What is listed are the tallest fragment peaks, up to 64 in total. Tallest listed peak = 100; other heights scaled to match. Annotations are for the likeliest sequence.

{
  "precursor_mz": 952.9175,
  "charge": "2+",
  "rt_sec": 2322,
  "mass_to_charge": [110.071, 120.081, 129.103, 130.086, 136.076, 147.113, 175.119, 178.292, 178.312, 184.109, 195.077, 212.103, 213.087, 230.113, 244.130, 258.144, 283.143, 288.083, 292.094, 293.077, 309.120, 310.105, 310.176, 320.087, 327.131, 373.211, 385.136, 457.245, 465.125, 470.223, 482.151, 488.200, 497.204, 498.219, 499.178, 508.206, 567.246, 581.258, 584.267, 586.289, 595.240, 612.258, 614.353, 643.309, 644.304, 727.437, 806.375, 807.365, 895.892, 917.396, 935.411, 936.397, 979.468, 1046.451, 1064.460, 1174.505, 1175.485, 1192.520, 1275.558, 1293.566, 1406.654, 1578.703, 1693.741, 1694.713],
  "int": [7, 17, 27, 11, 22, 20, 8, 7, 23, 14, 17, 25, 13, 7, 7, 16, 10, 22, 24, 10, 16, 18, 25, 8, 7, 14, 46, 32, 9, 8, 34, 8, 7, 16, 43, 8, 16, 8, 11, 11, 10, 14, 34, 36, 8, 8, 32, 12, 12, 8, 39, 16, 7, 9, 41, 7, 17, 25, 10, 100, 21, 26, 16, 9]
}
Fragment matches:
1293.566,y10
385.136,int(PDD(+57.02))
499.178,b4
1064.460,y8
935.411,y7
643.309,y5
482.151,b4-NH3
806.375,y6
457.245,y3
129.103,y1-H2O
1578.703,y12
1192.520,y9
212.103,b2
310.176,y2
288.083,int(DD(+57.02))
136.076,imm Y
1406.654,y11
147.113,y1
310.105,b3-NH3
1175.485,y9-NH3
195.077,b2-NH3
120.081,imm F
309.120,b3-H2O
498.219,int(PDD(+57.02)I)
1693.741,y13
612.258,b5
184.109,a2
213.087,int(PD)
895.892,y14^2
584.267,a5
586.289,y4
130.086,y1-NH3
1275.558,y10-H2O
595.240,b5-NH3
1046.451,y8-H2O
488.200,int(TQEE)
917.396,y7-H2O
497.204,int(YGEF)
1174.505,y9-H2O
327.131,b3
230.113,int(TQ)
Putative peptide: NPDD(+57.02)ITQEEYGEFYK
Match confidence: fairly confident, 90%
Mass error: +4.9 ppm
Share of listed intensity explained: 76%
Cleavages seen: 14 of 14
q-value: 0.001
Species: Homo sapiens
Observed mass: 1903.820 Da
Order taken from the database: none

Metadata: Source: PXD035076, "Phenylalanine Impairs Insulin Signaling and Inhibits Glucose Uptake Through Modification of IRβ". Organism(s): Homo sapiens. Sample details: strain: HepG2; material: cells; genotype: ectopic expression of FLAG-tagged insulin receptor; extract: anti-FLAG immunoprecipitation of insulin receptor, on-bead trypsin digest. Protein cleavage by trypsin. The fragmentation method was HCD, and the measurements were made on Orbitrap Fusion Lumos.